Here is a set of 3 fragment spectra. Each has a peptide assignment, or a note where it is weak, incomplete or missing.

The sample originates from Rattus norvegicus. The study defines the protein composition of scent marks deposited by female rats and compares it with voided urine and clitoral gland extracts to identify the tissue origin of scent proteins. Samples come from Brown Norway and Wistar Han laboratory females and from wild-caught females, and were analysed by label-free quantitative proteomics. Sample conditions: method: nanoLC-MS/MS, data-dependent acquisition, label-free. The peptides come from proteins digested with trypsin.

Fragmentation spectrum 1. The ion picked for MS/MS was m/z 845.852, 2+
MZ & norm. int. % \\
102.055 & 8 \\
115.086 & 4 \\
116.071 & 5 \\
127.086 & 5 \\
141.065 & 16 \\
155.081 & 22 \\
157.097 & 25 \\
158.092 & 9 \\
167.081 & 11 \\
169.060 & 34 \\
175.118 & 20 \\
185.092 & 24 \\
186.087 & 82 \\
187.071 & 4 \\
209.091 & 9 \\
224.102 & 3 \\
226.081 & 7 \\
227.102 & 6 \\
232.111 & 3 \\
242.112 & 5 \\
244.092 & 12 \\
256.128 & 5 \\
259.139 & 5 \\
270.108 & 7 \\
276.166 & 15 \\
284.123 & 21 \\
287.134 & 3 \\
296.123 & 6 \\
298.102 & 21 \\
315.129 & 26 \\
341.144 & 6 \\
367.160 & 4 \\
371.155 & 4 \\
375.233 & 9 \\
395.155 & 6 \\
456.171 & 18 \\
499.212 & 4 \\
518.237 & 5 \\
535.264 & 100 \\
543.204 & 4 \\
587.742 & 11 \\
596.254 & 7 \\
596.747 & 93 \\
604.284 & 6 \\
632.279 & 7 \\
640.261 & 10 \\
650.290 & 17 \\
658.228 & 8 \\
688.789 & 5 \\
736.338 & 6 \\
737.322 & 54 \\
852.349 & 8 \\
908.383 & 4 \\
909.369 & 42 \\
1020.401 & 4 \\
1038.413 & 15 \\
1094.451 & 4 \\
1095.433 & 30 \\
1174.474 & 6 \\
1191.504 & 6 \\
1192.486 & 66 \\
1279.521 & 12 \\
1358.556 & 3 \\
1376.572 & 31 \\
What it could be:
1. ANEPSPGEGDSN[Deamidated]C[Carbamidomethyl]VTR (prob. 99%)
Modified residues: deamidation on N12 and carbamidomethylation on C13
Formula: C65H103N21O30S
Cleavages seen: 14 of 15
Protein: Ceruloplasmin (Cp, P13635)
Order not shown by the fragments: A1-N2
Fragment assignments: 175.118 (y_1), 276.166 (y_2), 375.233 (y_3), 535.264 (y_4), 650.290 (y_5), 737.322 (y_6), 852.349 (y_7), 909.369 (y_8), 1038.413 (y_9), 1095.433 (y_10), 1192.486 (y_11), 596.747 (y_11++), 1279.521 (y_12), 640.261 (y_12++), 1376.572 (y_13), 688.789 (y_13++), 186.087 (b_2), 315.129 (b_3), 499.212 (b_5), 259.139 (y_2-NH3), 518.237 (y_4-NH3), 632.279 (y_5-H2O), 1020.401 (y_9-H2O), 1174.474 (y_11-H2O), 587.742 (y_11-H2O++), 1358.556 (y_13-H2O), 169.060 (b_2-NH3), 298.102 (b_3-NH3), 395.155 (b_4-NH3), 158.092 (a_2), 287.134 (a_3), 127.086 (internal-PG-CO), 155.081 (internal-PG), 157.097 (internal-PS-CO), 167.081 (internal-PS-H2O), 185.092 (internal-PS), 187.071 (internal-GE), 209.091 (internal-EP-H2O), 224.102 (internal-SPG-H2O), 226.081 (internal-NE-H2O), 227.102 (internal-EP), 242.112 (internal-SPG), 244.092 (internal-NE), 284.123 (internal-PGE), 341.144 (internal-NEP), 371.155 (internal-SPGE), 456.171 (internal-PGEGD), 543.204 (internal-PGEGDS), 102.055 (Imm-E)

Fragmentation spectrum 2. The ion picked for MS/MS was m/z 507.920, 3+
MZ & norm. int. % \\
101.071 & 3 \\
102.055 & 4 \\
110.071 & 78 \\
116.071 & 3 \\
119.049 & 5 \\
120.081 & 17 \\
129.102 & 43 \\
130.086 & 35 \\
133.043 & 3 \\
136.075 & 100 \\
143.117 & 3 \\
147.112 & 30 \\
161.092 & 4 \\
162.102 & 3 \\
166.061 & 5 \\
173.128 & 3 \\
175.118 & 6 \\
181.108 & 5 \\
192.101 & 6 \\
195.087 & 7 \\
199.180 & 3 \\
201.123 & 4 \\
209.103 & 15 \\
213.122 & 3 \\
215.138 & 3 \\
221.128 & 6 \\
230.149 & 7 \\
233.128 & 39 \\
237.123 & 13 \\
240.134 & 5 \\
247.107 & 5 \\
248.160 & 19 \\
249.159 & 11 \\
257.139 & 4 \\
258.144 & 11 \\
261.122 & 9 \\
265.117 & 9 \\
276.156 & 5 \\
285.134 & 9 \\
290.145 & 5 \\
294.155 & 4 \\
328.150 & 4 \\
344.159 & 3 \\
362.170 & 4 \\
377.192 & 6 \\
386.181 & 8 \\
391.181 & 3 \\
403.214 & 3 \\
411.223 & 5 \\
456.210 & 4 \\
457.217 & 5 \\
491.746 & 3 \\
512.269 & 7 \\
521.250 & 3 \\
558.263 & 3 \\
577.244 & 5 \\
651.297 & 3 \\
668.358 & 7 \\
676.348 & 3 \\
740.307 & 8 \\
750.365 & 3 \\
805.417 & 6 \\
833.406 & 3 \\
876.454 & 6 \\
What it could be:
1. PYTFHAHGVTYTK (prob. 99%)
Modified residues: none
Formula: C72H100N18O19
Cleavages seen: 10 of 12
Protein: Ceruloplasmin (Cp, P13635)
Order not shown by the fragments: P1-Y2, F4-H5
Fragment assignments: 147.112 (y_1), 248.160 (y_2), 411.223 (y_3), 512.269 (y_4), 668.358 (y_6), 805.417 (y_7), 403.214 (y_7++), 876.454 (y_8), 261.122 (b_2), 362.170 (b_3), 456.210 (b_8++), 129.102 (y_1-H2O), 130.086 (y_1-NH3), 230.149 (y_2-H2O), 116.071 (y_2-NH3++), 344.159 (b_3-H2O), 233.128 (a_2), 173.128 (internal-VT-CO), 181.108 (internal-HA-CO), 195.087 (internal-HG), 201.123 (internal-VT), 209.103 (internal-HA), 237.123 (internal-YT-CO), 240.134 (internal-GVT-H2O), 247.107 (internal-YT-H2O), 257.139 (internal-FH-CO), 258.144 (internal-GVT), 265.117 (internal-YT), 285.134 (internal-FH), 294.155 (internal-HGV), 386.181 (internal-TFH), 457.217 (internal-TFHA), 110.071 (Imm-H), 120.081 (Imm-F), 136.075 (Imm-Y)

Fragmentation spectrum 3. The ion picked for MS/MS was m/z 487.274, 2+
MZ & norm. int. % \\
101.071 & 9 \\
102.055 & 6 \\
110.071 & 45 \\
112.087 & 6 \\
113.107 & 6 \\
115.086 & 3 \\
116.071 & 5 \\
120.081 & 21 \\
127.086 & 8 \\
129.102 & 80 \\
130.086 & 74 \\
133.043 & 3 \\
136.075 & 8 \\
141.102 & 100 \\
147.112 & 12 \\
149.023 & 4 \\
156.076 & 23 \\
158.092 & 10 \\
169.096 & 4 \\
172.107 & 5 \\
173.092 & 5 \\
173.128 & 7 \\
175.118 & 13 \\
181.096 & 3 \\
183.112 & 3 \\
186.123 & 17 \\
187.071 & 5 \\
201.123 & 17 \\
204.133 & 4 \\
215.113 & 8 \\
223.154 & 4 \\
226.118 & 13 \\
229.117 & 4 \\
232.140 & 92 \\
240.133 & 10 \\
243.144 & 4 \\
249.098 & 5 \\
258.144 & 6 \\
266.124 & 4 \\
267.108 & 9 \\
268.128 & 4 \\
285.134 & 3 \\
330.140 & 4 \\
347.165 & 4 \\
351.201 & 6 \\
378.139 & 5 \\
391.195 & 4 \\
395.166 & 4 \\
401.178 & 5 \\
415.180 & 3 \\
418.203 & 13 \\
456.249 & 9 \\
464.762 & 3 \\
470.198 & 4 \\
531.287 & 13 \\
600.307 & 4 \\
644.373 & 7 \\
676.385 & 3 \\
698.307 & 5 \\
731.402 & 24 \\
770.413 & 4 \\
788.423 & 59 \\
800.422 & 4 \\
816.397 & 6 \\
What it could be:
1. [Carbamidomethyl]-KGSLLADGR (prob. 75%)
2. K[Carbamidomethyl]GSLLADGR (prob. 15%)
Protein: Ceruloplasmin (Cp, P13635)
Fragment assignments (top candidate): 175.118 (y_1), 232.140 (y_2), 347.165 (y_3), 418.203 (y_4), 531.287 (y_5), 644.373 (y_6), 731.402 (y_7), 788.423 (y_8), 186.123 (b_1), 243.144 (b_2), 158.092 (y_1-NH3), 215.113 (y_2-NH3), 330.140 (y_3-NH3), 401.178 (y_4-NH3), 770.413 (y_8-H2O), 226.118 (b_2-NH3), 240.133 (internal-GSL-H2O), 258.144 (internal-GSL), 112.087 (Imm-R-NH3)